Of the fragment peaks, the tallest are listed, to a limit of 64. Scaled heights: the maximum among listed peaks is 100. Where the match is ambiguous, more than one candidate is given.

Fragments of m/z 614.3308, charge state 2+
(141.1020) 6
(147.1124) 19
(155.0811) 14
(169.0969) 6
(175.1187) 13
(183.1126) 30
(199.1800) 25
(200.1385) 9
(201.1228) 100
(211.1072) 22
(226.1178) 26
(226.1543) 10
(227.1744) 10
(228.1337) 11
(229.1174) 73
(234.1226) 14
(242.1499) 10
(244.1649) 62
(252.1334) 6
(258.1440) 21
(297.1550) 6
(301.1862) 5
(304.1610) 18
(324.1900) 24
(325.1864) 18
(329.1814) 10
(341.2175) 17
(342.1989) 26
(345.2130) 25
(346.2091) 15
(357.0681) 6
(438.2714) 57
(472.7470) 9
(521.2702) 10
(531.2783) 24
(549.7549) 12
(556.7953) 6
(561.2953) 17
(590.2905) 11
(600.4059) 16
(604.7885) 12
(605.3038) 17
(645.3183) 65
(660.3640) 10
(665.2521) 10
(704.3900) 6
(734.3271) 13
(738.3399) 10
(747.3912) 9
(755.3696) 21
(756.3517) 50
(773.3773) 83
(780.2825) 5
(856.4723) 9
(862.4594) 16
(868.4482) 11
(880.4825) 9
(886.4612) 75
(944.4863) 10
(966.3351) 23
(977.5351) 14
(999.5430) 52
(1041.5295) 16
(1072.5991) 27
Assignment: EVLLQNGETPK
ID confidence: very high, 99%
Chemical formula: C53H90N14O19
Calculated mass: 1226.6507 Da
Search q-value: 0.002
Protein's organism: Rattus norvegicus
Annotation:
m/z 147.1124: y1
m/z 199.1800: int(LL-CO)
m/z 201.1228: a2
m/z 211.1072: b2-H2O
m/z 226.1543: y2-H2O
m/z 227.1744: int(LL)
m/z 229.1174: b2
m/z 242.1499: int(LQ)
m/z 244.1649: y2
m/z 324.1900: b3-H2O
m/z 342.1989: b3
m/z 345.2130: y3
m/z 531.2783: y5
m/z 645.3183: y6
m/z 755.3696: y7-H2O
m/z 756.3517: y7-NH3
m/z 773.3773: y7
m/z 868.4482: y8-H2O
m/z 886.4612: y8
m/z 999.5430: y9
Probable second peptide in the scan: GPPLSAVSTAAQK (2+), giving b2 155.0811, b3 252.1334, y3 346.2091, y7 704.3900, y9 862.4594, y11 1072.5991

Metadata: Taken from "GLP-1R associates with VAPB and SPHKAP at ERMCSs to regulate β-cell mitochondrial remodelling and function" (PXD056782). The sample was prepared from Rattus norvegicus. Digestion enzyme: trypsin. MS2 spectra: HCD, acquired on Q Exactive.